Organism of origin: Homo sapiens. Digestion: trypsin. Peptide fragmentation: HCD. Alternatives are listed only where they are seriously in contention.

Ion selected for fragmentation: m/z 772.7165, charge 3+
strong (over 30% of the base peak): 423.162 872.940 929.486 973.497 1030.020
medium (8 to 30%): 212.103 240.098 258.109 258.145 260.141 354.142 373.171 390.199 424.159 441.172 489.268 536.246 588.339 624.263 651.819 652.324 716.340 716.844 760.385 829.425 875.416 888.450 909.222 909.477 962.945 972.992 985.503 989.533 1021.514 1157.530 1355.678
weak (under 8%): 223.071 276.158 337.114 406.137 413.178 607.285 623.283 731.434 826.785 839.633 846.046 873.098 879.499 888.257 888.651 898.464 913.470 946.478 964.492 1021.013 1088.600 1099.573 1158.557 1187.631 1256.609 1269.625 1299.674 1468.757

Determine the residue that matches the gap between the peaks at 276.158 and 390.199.
It works out to 114.041, which fits asparagine (N) (residue mass 114.043).

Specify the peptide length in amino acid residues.
Its length is 21 residues.

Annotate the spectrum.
{"240.10": "b_2-H2O", "258.11": "b_2", "258.15": "y_2-H2O", "276.16": "y_2", "354.14": "b_3-H2O", "373.17": "y_3-NH3", "390.20": "y_3", "441.17": "b_4-H2O", "489.27": "y_4", "588.34": "y_5", "651.82": "y_12^2", "652.32": "y_12^2+i", "716.34": "y_13^2", "716.84": "y_13^2+i", "760.39": "y_7", "829.43": "y_15^2", "872.94": "y_16^2", "875.42": "y_8", "929.49": "y_17^2", "964.49": "y_18-NH3^2", "972.99": "y_18^2", "973.50": "y_18^2+i", "1021.51": "y_19-NH3^2", "1030.02": "y_19^2"}

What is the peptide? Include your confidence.
EQNSLSLLEAREADGDVVNEK 0.99

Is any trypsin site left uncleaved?
Yes; the enzyme missed 1, after R11.

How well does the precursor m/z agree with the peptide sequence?
Referenced to the computed m/z of 772.7153, the error is +1.5 ppm.